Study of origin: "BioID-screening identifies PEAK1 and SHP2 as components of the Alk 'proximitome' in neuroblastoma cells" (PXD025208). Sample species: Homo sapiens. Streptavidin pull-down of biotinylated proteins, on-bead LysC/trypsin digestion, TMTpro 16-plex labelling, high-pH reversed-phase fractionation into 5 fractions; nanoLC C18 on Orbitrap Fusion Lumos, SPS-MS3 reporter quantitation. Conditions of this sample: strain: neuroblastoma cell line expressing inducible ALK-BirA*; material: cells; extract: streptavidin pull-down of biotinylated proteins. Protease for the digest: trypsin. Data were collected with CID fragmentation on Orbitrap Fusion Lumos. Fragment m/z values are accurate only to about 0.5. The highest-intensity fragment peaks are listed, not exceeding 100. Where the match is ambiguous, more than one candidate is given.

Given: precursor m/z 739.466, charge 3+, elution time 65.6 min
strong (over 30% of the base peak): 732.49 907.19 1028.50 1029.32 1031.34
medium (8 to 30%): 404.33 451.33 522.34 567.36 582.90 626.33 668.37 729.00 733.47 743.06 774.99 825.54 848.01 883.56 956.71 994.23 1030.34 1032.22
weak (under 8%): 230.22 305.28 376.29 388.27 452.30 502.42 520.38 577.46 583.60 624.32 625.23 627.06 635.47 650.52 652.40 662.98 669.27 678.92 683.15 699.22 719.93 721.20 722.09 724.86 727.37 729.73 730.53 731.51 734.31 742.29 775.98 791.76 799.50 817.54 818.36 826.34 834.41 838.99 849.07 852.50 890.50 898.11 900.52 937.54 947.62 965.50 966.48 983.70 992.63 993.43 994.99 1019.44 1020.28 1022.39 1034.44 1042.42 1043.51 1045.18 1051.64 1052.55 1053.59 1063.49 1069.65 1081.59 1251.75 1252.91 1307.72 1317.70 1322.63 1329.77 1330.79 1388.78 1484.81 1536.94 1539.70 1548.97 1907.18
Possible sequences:
* (+304.21)-VYTPSISK(+304.21)PLAK(+304.21)	0.99
Elemental formula: C85[13C]21H177N17[15N]6O26 | Matched intensity: 44% | Bond coverage: 10 of 11 | Source protein: Threonylcarbamoyladenosine tRNA methylthiotransferase (CDKAL1, Q5VV42) | Residues: 497-508 | Neutral mass: 2215.376 Da
Matched peaks:
a1	376.29
b1	404.33
y1	451.33
y1 isotope	452.30
y2	522.34
b2	567.36
y5²⁺	582.90
y6²⁺	626.33
y3	635.47
b3	668.37
b3 isotope	669.27
y7²⁺	683.15
y4	732.49
y4 isotope	733.47
b8²⁺	743.06
y9²⁺	774.99
y10²⁺	825.54
b10²⁺	848.01
b5	852.50
b11²⁺	883.56
y11-H2O²⁺	898.11
y11²⁺	907.19
b6-H2O	947.62
b6	965.50
b6 isotope	966.48
b7	1052.55
b7 isotope	1053.59
y6	1251.75
y6 isotope	1252.91
b8	1484.81
y9	1548.97